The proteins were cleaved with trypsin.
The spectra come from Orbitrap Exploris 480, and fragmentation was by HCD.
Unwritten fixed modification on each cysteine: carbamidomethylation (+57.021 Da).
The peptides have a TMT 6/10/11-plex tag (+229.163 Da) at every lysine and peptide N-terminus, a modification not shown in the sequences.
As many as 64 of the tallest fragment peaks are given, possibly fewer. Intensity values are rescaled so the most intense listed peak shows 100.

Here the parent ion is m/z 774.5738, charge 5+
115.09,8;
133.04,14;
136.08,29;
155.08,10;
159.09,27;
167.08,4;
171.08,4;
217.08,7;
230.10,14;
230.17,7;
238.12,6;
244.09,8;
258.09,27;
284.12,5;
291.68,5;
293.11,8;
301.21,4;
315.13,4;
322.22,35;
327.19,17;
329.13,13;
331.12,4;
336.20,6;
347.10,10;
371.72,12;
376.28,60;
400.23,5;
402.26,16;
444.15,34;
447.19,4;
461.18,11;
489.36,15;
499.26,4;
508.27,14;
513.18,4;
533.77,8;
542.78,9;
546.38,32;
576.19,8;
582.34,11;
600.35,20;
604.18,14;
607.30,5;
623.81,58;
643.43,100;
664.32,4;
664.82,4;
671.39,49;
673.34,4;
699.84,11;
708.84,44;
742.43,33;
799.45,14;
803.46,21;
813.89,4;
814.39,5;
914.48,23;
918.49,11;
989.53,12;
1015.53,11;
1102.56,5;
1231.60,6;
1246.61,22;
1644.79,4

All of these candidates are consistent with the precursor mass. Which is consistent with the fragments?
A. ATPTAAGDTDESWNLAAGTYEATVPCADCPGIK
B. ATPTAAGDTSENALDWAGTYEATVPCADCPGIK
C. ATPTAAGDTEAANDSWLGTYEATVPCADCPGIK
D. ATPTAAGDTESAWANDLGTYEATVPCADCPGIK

Answer: B
Ion types: b and y; matched: 19 for A, 22 for B, 19 for C and 20 for D.

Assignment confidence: 99%
Assignments: 376.28 [y1 +K], 489.36 [y2 +I], 546.38 [y3 +G], 643.43 [y4 +P], 322.22 [y4^2], 803.46 [y5 +C], 918.49 [y6 +D], 989.53 [y7 +A], 1246.61 [y9 +PC], 623.81 [y9^2], 673.34 [y10^2 +V], 301.21 [b1 +A], 402.26 [b2 +T], 600.35 [b4 +PT], 671.39 [b5 +A], 742.43 [b6 +A], 799.45 [b7 +G], 914.48 [b8 +D], 1015.53 [b9 +T], 1102.56 [b10 +S], 1231.60 [b11 +E], 1644.79 [b15], 582.34 [b4-H2O], 155.08 [internal PG], 217.08 [internal DT], 230.10 [internal PC-CO], 244.09 [internal EN], 258.09 [internal PC], 293.11 [internal YE], 315.13 [internal ENA], 329.13 [internal PCA], 331.12 [internal SEN], 347.10 [internal CAD], 444.15 [internal PCAD], 604.18 [internal PCADC], 133.04 [imm. C(cam)], 136.08 [imm. Y], 159.09 [imm. W], 230.17 [cleaved tag]